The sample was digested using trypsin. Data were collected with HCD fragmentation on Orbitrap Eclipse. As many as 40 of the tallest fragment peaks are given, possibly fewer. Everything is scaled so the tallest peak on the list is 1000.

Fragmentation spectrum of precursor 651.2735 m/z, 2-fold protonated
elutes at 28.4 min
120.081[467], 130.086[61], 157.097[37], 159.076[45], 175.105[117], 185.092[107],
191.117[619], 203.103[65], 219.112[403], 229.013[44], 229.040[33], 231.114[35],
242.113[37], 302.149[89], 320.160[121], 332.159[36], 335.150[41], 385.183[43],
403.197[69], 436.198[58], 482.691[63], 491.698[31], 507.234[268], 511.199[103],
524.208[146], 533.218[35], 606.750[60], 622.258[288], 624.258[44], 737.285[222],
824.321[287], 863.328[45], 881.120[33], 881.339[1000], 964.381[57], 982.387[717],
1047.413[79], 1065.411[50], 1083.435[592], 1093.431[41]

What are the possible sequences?
AFTTGSDDATC(+57.02)R [0.99]

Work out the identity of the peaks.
[(881.34, "y8"), (982.39, "y9"), (191.12, "a2"), (1083.44, "y10"), (120.08, "imm F"), (219.11, "b2"), (622.26, "y5"), (824.32, "y7"), (507.23, "y4"), (737.29, "y6"), (320.16, "b3"), (185.09, "int(TT-18)"), (302.15, "b3-18"), (403.20, "b4-18"), (203.10, "int(TT)"), (482.69, "y9-18^2+"), (606.75, "y11-18^2+"), (436.20, "y3"), (964.38, "y9-18"), (863.33, "y8-18"), (159.08, "int(TG)"), (335.15, "y2"), (533.22, "y10-18^2+"), (491.70, "y9^2+")]